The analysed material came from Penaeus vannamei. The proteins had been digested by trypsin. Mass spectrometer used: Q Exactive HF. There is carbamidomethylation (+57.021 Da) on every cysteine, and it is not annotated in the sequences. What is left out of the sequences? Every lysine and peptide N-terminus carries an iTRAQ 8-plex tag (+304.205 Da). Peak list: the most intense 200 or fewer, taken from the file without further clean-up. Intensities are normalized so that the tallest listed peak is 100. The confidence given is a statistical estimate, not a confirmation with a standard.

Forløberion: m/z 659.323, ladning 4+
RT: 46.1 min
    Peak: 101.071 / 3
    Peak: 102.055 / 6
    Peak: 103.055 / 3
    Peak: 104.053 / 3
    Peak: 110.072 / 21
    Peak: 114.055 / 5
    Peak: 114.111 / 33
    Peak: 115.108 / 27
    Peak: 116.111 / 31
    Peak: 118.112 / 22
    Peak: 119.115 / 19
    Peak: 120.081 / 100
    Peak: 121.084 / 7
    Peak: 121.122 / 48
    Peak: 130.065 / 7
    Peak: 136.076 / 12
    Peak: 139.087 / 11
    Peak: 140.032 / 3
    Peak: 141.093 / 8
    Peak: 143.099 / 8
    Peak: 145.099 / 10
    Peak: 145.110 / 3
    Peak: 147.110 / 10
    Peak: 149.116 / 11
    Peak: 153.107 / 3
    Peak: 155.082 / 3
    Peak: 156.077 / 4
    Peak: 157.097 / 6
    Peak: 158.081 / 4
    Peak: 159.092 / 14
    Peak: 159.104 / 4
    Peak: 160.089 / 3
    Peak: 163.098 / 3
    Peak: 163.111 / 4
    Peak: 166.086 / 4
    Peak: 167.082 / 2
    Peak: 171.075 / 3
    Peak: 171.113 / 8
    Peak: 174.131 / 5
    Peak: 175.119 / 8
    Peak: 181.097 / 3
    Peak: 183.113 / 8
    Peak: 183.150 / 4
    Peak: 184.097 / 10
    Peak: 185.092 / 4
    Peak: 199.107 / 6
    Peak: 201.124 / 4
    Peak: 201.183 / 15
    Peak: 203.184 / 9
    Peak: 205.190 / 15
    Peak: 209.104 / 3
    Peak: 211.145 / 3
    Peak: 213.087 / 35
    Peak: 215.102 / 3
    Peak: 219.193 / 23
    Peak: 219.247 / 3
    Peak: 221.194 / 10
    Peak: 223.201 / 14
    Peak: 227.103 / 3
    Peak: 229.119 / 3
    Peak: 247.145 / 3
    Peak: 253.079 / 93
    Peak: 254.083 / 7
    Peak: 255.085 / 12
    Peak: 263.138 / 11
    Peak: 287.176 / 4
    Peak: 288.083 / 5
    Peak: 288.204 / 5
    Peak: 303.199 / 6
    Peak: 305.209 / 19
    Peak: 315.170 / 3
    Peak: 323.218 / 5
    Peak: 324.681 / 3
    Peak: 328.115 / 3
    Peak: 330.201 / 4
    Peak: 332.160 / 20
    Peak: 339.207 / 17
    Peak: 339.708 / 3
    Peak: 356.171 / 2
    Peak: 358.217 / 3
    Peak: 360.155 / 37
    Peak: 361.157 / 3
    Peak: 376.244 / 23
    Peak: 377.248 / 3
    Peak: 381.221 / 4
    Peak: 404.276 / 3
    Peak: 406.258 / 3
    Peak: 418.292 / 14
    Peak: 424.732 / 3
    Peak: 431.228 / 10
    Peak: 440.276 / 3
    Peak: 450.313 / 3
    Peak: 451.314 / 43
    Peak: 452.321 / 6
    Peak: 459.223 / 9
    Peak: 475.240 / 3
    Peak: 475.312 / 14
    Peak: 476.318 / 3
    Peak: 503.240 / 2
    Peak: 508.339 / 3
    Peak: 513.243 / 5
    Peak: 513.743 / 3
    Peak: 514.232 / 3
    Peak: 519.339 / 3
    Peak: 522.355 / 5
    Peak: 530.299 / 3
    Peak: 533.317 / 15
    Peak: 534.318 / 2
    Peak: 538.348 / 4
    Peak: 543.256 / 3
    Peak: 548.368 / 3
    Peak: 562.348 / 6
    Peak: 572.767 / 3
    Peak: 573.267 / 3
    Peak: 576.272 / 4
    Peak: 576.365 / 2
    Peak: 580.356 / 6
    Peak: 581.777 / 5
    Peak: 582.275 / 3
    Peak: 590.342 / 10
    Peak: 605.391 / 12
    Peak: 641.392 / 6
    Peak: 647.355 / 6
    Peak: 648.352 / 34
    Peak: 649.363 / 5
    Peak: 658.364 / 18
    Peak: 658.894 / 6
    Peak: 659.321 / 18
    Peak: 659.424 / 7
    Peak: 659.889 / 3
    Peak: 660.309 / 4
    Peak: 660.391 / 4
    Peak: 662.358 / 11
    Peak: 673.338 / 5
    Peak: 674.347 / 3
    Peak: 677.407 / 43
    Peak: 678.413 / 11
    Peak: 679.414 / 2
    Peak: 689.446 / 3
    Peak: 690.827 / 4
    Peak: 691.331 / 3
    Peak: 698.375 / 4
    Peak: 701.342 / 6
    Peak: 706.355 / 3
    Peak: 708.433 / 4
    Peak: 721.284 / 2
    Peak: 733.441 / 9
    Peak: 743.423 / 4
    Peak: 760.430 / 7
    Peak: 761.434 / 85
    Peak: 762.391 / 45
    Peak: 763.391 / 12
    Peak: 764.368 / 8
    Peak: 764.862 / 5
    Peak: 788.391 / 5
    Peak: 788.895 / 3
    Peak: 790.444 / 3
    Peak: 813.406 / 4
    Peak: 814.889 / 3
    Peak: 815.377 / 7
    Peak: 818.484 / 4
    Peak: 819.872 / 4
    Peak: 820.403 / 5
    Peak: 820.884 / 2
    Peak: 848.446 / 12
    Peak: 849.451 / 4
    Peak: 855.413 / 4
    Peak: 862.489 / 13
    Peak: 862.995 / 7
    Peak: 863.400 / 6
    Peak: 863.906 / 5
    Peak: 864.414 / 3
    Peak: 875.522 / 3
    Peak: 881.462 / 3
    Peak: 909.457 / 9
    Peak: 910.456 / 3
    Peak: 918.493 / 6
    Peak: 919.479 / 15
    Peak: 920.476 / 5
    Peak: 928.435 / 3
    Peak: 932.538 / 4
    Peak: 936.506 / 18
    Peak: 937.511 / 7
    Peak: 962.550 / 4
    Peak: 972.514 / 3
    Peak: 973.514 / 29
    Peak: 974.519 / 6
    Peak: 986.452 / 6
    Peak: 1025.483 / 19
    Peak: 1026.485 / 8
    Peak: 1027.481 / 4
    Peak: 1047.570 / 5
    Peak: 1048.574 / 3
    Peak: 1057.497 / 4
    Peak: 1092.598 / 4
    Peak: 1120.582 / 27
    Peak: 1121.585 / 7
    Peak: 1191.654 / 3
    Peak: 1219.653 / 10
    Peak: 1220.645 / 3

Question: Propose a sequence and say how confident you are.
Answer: AVDGDFPTFFAHPDDCSK
Posterior probability: 0.99

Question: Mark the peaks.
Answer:
ion	m/z
Imm-H	110.072
tag reporter	114.111
tag reporter	115.108
tag reporter	116.111
tag reporter	118.112
tag reporter	119.115
tag reporter	121.122
whole tag	305.209
b1	376.244
b1 isotope	377.248
y1	451.314
y1 isotope	452.321
b2	475.312
b2 isotope	476.318
y6 2+	513.243
y6 2+ isotope	513.743
y2	538.348
a3	562.348
y7-H2O 2+	572.767
y7-H2O 2+ isotope	573.267
y7 2+	581.777
y7 2+ isotope	582.275
b3	590.342
b4	647.355
precursor 4+	659.321
y9 2+	690.827
y9 2+ isotope	691.331
y3	698.375
b5	762.391
b5 isotope	763.391
y10 2+	764.368
y4	813.406
y11 2+	814.889
y12 2+	863.400
y12 2+ isotope	863.906
y12 2+ 2nd isotope	864.414
a6	881.462
b6	909.457
b6 isotope	910.456
y5	928.435
y6	1025.483
y6 isotope	1026.485
y6 2nd isotope	1027.481